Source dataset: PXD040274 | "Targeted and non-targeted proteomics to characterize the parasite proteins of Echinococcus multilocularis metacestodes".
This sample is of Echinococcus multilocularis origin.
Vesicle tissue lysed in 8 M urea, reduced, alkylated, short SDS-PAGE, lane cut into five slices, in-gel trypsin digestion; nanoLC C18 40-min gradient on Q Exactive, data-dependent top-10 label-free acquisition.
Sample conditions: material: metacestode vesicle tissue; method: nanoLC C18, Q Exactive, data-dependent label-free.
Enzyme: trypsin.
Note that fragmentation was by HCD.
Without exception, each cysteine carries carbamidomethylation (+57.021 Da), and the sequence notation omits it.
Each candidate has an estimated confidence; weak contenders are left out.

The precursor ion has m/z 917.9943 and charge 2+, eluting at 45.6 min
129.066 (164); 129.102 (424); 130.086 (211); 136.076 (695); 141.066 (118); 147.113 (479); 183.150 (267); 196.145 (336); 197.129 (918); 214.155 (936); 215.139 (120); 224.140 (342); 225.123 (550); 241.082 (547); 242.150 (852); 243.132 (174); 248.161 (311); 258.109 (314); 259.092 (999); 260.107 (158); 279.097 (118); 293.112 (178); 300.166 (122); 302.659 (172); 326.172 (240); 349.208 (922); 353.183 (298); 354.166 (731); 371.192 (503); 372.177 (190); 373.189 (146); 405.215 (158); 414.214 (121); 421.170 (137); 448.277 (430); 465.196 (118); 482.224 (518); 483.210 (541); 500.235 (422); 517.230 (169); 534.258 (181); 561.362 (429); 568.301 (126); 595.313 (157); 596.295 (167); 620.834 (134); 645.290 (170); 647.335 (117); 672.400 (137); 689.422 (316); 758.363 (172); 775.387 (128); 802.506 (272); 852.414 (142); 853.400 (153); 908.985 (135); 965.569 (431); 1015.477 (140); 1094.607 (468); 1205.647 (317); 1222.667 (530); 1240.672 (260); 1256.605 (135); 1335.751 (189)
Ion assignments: 259.09 is internal EE | 214.16 is a2 | 349.21 is y3 | 242.15 is b2 | 354.17 is b3-NH3 | 136.08 is imm. Y | 225.12 is b2-NH3 | 241.08 is internal EE-H2O | 483.21 is b4-NH3 | 1222.67 is y10 | 482.22 is b4-H2O | 371.19 is b3 | 147.11 is y1 | 1094.61 is y9 | 965.57 is y8 | 448.28 is y4 | 561.36 is y5 | 129.10 is y1-H2O | 500.24 is b4 | 224.14 is b2-H2O | 1205.65 is y10-NH3 | 689.42 is y6 | 258.11 is internal QE | 248.16 is y2 | 353.18 is b3-H2O | 802.51 is y7 | 130.09 is y1-NH3 | 372.18 is internal LEE | 1335.75 is y11 | 534.26 is internal IQEY | 293.11 is internal EY | 243.13 is internal LE | 596.30 is b5-NH3 | 405.22 is internal YLQ | 595.31 is b5-H2O | 853.40 is b7-NH3 | 852.41 is b7-H2O | 1015.48 is b8-H2O | 421.17 is internal QEY | 908.99 is precursor-H2O^2 | 1256.61 is b10-H2O | 215.14 is internal LE-CO
Possible identities:
  QLEEIQEYLQLVTTK (prob. 99%)
Mods: none
Theoretical neutral mass: 1833.9724 Da
Backbone bonds with an ion: 13 of 14
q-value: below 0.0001
Protein match: 26S proteasome non ATPase regulatory subunit 7 (EmuJ_000687300, A0A068Y4B6)
Location: 219-233
Species: Echinococcus multilocularis
Measured neutral mass: 1833.974 Da
Order not shown by the fragments: Q1-L2